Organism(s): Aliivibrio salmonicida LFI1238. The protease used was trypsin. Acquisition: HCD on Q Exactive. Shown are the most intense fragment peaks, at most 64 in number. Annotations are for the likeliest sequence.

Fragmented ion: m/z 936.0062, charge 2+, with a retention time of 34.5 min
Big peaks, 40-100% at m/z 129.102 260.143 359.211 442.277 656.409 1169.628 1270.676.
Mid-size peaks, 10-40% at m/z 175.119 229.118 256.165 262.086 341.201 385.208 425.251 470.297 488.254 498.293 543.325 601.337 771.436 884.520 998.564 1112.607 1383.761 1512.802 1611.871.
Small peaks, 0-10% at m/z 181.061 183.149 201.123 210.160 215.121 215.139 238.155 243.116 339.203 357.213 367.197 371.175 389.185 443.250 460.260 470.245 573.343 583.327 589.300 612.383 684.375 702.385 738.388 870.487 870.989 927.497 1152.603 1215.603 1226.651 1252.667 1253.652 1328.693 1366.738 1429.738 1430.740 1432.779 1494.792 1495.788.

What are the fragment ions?
175.119: y1; 442.277: y4; 543.325: y5; 656.409: y6; 771.436: y7; 884.520: y8; 998.564: y9; 1112.607: y10; 1169.628: y11; 1270.676: y12; 1383.761: y13; 1512.802: y14; 1611.871: y15; 870.487: y16++; 260.143: b2; 359.211: b3; 488.254: b4; 601.337: b5; 702.385: b6; 1215.603: b11; 1328.693: b12; 1429.738: b13; 425.251: y4-NH3; 1152.603: y11-NH3; 1252.667: y12-H2O; 1253.652: y12-NH3; 1366.738: y13-NH3; 1494.792: y14-H2O; 1495.788: y14-NH3; 243.116: b2-NH3; 341.201: b3-H2O; 470.245: b4-H2O; 583.327: b5-H2O; 684.375: b6-H2O; 460.260: a4; 573.343: a5; 927.497: prec-NH3++; 201.123: internal VE-CO; 215.139: internal IT; 229.118: internal VE; 339.203: internal KVE-H2O; 357.213: internal KVE; 443.250: internal VEIT; 470.297: internal KVEI; 870.989: y16++ isotope; 1430.740: b13 isotope

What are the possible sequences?
MKVEITGNNIDITPGIR
Conf.: 99%

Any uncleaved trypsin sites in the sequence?
1 left uncut: after K2.

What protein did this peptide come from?
Ribosome-associated inhibitor A (raiA, B6EGD2), residues 1 to 17.